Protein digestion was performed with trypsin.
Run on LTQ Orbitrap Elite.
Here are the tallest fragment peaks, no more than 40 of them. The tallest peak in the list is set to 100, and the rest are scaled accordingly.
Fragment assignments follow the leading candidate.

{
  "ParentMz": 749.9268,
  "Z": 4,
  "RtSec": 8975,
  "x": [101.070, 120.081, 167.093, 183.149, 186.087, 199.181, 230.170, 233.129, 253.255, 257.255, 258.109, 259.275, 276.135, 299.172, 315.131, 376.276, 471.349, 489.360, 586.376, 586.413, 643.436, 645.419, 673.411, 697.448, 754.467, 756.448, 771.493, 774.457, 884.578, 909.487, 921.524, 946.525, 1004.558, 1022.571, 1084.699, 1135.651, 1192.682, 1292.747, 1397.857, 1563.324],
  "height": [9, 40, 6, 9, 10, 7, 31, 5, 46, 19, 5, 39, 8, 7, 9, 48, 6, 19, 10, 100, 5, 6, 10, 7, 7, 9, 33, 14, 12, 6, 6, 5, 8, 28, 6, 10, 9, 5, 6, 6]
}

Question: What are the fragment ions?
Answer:
376.276: y_1 +K[+229.1629]
489.360: y_2 +L
586.413: y_3 +P
771.493: y_5 +GQ
884.578: y_6 +I
1084.699: y_8 +SL
471.349: b_2 +IK[+229.1629]
586.376: b_3 +D
673.411: b_4 +S
774.457: b_5 +T
921.524: b_6 +F
1022.571: b_7 +T
1135.651: b_8 +I
1192.682: b_9 +G
697.448: y_4-NH3
754.467: y_5-NH3
756.448: b_5-H2O
1004.558: b_7-H2O
186.087: internal GQ
258.109: internal QE
276.135: internal FQ
299.172: internal IGQ
315.131: internal GQE
101.070: imm(Q)
120.081: imm(F)
230.170: whole tag

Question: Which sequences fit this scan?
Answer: {"IK[+229.1629]DSTFTIGQEFQSTSLIGQPLK[+229.1629]": "99%"}

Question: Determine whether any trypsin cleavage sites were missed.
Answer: 1, C-terminal to K2.

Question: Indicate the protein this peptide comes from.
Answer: Lipocalin/cytosolic fatty-acid binding domain-containing protein (MGAL_10B025853, A0A8B6GHC2), residues 58 to 80.

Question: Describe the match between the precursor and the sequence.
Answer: Calculated m/z 749.9232 implies an error of +4.8 ppm.

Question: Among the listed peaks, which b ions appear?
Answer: b2, b3, b4, b5, b6, b7, b8 and b9.